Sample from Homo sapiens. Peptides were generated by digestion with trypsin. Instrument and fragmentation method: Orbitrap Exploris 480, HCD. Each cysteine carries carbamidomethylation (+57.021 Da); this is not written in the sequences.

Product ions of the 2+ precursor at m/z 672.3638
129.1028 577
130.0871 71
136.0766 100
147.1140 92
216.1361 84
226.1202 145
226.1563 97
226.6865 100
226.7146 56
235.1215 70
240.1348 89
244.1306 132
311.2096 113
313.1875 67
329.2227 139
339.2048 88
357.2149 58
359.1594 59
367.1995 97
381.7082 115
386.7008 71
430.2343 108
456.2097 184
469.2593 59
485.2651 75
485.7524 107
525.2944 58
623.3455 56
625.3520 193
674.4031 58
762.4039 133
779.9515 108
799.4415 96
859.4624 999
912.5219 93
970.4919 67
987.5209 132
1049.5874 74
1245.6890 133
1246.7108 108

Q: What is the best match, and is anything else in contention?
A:
* VGSIQPHGVFFR [near certain]

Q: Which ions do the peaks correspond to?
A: 469.26 (y3), 625.35 (y5), 762.40 (y6), 381.71 (y6²⁺), 859.46 (y7), 430.23 (y7²⁺), 987.52 (y8), 244.13 (b3), 357.21 (b4), 970.49 (y8-NH3), 485.75 (y8-NH3²⁺), 226.12 (b3-H2O), 339.20 (b4-H2O), 129.10 (a2), 216.14 (a3), 329.22 (a4), 235.12 (internal PH)

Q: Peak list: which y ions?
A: y3, y5, y6, y7 and y8.